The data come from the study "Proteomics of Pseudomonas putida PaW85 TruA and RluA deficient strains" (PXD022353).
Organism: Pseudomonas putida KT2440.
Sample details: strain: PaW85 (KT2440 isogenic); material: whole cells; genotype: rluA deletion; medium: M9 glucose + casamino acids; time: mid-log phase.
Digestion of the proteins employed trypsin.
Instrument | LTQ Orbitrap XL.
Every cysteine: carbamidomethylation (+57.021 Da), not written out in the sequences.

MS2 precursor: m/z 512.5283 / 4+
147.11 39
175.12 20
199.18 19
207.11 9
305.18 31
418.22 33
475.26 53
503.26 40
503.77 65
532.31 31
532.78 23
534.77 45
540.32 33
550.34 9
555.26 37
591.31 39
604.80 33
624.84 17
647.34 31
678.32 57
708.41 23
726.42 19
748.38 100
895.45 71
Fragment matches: y1 +R at 175.12, y6 at 678.32, y10++ at 555.26, y11++ +V at 604.80, y14+++ +VSI at 503.26, b6 at 540.32, b8 +VS at 726.42, b8-H2O at 708.41
Sequence: VRGGLGVSIVSTN(+0.98)KGVMTDR
ID confidence: 0.85
Not ruled out: something else [0.15]
Modified residues: deamidation on N13
Cleavages seen: 6 of 19
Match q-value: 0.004
From protein: Small ribosomal subunit protein uS8 (rpsH, Q88QM1)
Protein positions: 95-114
Protein's organism: Pseudomonas putida